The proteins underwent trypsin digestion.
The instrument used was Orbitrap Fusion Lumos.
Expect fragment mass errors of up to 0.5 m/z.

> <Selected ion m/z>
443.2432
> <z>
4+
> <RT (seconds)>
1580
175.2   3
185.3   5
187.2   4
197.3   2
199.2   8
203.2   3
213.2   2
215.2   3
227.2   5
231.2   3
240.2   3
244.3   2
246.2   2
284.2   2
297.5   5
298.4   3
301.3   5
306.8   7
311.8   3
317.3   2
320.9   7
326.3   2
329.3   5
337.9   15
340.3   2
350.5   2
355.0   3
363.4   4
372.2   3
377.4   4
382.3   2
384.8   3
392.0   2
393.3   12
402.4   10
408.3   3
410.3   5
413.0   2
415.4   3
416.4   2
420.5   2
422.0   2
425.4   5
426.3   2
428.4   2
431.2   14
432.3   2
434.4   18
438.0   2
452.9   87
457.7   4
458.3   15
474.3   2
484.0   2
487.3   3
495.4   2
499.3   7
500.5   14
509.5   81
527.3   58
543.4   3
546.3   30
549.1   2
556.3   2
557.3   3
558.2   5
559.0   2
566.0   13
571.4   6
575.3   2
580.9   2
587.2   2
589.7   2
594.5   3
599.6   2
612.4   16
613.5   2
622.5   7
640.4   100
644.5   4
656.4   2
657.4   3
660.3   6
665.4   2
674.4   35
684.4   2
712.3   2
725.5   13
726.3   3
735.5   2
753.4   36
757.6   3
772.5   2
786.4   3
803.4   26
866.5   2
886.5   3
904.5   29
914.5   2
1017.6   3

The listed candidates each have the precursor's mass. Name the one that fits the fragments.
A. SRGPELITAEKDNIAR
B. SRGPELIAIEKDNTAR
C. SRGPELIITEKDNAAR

Answer: C (SRGPELIITEKDNAAR). How many b and y ions does each candidate match? 18 for A, 21 for B and 31 for C.

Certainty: very high
Identified fragments: {"y1": 175.2, "y2": 246.2, "y4": 431.2, "y5": 546.3, "y6": 674.4, "y6(2+)": 337.9, "y7": 803.4, "y7(2+)": 402.4, "y8": 904.5, "y8(2+)": 452.9, "y9": 1017.6, "y9(2+)": 509.5, "y10(2+)": 566.0, "y12(3+)": 458.3, "b2": 244.3, "b3": 301.3, "b5": 527.3, "b6": 640.4, "b7": 753.4, "b8": 866.5, "y6-NH3": 657.4, "y9-H2O(2+)": 500.5, "a6": 612.4, "a7": 725.5, "y4 M+1": 432.3}